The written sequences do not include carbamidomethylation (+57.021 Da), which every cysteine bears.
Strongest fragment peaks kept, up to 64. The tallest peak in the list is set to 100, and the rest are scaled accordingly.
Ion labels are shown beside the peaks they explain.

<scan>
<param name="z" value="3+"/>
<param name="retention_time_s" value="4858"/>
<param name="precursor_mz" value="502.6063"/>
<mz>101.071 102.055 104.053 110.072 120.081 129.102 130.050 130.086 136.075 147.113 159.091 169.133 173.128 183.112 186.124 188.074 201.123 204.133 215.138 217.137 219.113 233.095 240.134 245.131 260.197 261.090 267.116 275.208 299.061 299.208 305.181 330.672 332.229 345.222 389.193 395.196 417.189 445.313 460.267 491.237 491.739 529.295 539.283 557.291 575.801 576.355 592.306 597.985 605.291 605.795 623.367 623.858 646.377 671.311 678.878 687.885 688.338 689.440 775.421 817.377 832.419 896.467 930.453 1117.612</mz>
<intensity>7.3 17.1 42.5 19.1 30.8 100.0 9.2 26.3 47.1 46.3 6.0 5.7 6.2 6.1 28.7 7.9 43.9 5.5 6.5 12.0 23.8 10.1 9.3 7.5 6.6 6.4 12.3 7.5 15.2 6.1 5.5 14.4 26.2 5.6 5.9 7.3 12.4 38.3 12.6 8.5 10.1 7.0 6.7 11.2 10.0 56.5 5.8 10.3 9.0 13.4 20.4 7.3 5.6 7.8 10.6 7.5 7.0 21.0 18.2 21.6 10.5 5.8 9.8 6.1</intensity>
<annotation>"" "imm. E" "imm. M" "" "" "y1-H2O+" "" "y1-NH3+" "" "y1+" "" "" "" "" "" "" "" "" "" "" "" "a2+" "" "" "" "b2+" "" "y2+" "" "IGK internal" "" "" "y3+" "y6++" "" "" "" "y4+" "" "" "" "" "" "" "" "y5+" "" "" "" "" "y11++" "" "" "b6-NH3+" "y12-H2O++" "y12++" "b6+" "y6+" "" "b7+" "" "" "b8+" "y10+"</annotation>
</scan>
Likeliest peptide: MEKEGLEIMIGKK (99%)
Elemental formula: C65H116N16O20S2 | Calculated mass: 1504.7993 Da | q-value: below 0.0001 | Protein match: Ubiquitin carboxyl-terminal hydrolase CYLD (CYLD, Q9NQC7) | Location: 579-591 | Protein's organism: Homo sapiens | Stretches of unproven order: E4-L6

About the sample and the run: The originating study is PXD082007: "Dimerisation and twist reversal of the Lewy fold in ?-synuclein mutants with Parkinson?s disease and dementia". The sample derives from Homo sapiens. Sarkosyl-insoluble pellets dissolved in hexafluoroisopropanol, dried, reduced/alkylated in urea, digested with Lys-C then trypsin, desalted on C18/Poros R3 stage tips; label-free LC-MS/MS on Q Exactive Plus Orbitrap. Recorded for this sample: material: brain; extract: sarkosyl-insoluble fraction; clinical group: Parkinson's disease; method: label-free LC-MS/MS, Q Exactive Plus. The digest was prepared with trypsin. Precursors were fragmented using HCD.